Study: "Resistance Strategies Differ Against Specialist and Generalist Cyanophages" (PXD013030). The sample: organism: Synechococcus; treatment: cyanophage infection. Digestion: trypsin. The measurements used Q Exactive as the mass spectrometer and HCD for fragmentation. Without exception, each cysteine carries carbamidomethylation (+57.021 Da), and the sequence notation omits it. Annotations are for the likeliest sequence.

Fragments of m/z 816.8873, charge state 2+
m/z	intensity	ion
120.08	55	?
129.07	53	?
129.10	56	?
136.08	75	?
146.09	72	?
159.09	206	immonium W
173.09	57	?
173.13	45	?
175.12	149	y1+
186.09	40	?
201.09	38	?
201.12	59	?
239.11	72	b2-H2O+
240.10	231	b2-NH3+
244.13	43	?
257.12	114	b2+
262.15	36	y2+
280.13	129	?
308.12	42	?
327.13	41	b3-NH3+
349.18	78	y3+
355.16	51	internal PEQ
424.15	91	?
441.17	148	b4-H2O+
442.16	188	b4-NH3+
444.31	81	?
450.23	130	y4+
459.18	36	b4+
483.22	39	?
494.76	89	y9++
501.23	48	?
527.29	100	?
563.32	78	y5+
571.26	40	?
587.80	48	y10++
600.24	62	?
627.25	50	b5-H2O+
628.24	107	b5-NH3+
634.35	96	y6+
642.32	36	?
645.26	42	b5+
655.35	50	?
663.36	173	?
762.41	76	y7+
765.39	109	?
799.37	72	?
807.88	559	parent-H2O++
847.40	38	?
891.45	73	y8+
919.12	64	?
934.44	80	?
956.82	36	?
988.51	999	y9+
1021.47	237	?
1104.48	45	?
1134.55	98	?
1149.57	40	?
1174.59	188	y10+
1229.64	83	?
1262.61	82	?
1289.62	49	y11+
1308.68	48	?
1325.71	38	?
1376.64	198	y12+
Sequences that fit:
1) QQSDWPEQALTSSR	near certain
Calculated monoisotopic mass: 1631.7540 Da; Share of listed intensity explained: 62%; Order taken from the database: none